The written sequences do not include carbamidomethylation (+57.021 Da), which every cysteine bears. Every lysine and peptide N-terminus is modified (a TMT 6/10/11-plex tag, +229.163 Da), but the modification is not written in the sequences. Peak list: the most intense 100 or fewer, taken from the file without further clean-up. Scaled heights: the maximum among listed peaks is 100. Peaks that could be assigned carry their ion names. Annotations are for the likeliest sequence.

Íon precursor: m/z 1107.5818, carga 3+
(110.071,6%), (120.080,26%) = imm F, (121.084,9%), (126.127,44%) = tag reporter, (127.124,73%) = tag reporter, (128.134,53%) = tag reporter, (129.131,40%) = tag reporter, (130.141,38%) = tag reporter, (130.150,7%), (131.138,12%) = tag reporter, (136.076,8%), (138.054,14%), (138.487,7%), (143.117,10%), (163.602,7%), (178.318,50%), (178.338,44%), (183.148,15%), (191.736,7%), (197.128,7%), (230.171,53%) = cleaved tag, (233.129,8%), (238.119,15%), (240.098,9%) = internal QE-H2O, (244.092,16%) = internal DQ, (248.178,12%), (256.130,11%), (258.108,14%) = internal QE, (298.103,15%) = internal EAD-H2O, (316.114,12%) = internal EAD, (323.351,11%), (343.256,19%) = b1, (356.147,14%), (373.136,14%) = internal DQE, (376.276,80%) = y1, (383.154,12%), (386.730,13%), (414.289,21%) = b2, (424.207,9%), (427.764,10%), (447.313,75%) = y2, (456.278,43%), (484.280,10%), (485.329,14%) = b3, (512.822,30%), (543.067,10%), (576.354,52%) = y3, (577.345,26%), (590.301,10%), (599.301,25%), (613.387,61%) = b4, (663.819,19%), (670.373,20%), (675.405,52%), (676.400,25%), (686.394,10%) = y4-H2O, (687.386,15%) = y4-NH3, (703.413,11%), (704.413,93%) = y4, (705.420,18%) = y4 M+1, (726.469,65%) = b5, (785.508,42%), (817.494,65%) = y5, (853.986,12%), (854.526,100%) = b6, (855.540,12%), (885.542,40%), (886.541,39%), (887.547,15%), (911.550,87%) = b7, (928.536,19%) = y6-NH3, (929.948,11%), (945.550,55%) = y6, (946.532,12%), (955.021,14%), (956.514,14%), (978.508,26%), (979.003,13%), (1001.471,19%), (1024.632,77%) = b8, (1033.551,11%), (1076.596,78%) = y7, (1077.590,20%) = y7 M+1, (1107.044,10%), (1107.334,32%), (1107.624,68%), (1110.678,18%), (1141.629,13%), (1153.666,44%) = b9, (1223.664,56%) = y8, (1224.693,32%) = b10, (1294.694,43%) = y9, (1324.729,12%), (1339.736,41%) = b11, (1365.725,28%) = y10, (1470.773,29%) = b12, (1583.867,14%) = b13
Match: IAAQLQGIEADMLDQEAAFMQIQEAK
Probability correct: 99%
Formula: C139[13C]8H240N34[15N]2O46S2; Share of listed intensity explained: 63%; Bonds covered: 23 of 25; Protein's organism: Homo sapiens; Measured neutral mass: 3319.724 Da

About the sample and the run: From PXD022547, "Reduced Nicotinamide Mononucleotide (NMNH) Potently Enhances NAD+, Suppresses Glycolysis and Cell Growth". The sample was sourced from Homo sapiens. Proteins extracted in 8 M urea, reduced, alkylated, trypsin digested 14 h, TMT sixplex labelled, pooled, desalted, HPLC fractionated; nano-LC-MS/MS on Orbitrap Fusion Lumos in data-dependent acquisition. Sample conditions: material: cultured cells. The digestion used trypsin. Spectra were acquired by HCD fragmentation; the instrument was Orbitrap Fusion Lumos.